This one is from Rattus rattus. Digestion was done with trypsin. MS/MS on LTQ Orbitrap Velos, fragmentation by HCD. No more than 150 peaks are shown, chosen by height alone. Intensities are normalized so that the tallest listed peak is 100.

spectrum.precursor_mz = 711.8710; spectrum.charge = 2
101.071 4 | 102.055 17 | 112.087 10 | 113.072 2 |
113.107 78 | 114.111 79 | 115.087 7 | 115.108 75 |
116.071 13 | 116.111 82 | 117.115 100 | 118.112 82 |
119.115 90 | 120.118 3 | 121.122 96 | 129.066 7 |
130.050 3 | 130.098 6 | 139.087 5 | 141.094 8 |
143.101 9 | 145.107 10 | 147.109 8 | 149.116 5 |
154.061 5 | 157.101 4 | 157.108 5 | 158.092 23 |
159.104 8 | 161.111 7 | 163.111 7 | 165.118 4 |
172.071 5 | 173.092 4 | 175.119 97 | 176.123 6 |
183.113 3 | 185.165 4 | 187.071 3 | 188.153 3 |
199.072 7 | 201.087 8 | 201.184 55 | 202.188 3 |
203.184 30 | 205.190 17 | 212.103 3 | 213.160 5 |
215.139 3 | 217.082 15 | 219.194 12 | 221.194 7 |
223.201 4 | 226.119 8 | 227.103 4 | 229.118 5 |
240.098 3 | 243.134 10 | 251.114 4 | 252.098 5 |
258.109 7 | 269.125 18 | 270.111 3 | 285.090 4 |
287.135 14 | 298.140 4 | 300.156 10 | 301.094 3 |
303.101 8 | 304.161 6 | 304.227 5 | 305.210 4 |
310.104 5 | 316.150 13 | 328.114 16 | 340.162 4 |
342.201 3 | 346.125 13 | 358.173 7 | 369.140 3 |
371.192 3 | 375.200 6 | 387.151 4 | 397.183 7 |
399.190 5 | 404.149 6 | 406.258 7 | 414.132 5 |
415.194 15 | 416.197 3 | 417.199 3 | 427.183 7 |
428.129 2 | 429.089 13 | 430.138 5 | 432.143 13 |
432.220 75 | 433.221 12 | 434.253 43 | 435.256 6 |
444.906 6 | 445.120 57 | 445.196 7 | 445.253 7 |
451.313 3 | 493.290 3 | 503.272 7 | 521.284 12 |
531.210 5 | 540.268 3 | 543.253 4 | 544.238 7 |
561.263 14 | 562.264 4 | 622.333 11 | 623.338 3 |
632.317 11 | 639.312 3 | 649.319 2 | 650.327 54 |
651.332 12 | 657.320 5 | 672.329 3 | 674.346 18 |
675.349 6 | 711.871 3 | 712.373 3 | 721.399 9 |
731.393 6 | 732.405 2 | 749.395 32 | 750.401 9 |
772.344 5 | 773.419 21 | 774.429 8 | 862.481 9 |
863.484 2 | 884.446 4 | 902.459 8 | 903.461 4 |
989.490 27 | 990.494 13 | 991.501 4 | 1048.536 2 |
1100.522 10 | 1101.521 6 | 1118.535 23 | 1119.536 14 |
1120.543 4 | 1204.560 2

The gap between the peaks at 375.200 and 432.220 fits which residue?
The interval measures 57.020 and matches glycine (G), residue mass 57.021.

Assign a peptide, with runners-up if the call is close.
{"[+304.2054]-ESEVLEGAER": 0.99}

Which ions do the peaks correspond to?
reporter ion 117.115, y1 175.119, reporter ion 121.122, reporter ion 119.115, reporter ion 116.111, reporter ion 118.112, reporter ion 114.111, reporter ion 113.107, reporter ion 115.108, y4 432.220, b3 650.327, b1 434.253, b4 749.395, y9 989.490, y1-17 158.092, y7 773.419, y6 674.346, E immonium 102.055, y4-17 415.194, int SE 217.082, y5 561.263, y2-17 287.135, int SEV 316.150, y9 iso1 990.494, y4 iso1 433.221, b2 521.284, b3 iso1 651.332, a3 622.333, b3-18 632.317, R-17 immonium 112.087, int LEG 300.156, int LE 243.134, b4 iso1 750.401, b5 862.481, a4 721.399, int AE 201.087, y7 iso1 774.429, y8 902.459, int SE-18 199.072, int EGA 258.109, b2-18 503.272, int GA 129.066, a1 406.258, y5-17 544.238, y3-17 358.173, y2 304.161, b1 iso1 435.256, y3 375.200, y6 iso1 675.349, y1 iso1 176.123, b4-18 731.393, y6-17 657.320, y1-18 157.108, int VL 213.160, int EV 229.118, y9 iso2 991.501, cleaved tag 305.210, y5-18 543.253, int VL-28 185.165, int AE-28 173.092, int GA-28 101.071, y8-18 884.446, y5 iso1 562.264, int SEV-18 298.140, int EGAE 387.151, y8 iso1 903.461, reporter ion 120.118, int EG 187.071, precursor^2+ 711.871, a2 493.290, int LE-28 215.139, int EGA-18 240.098, precursor^2+ iso1 712.373, a3 iso1 623.338, int LEGA 371.192, y4-17 iso1 416.197, int EVL 342.201, b5 iso1 863.484, b4-18 iso1 732.405, b7 1048.536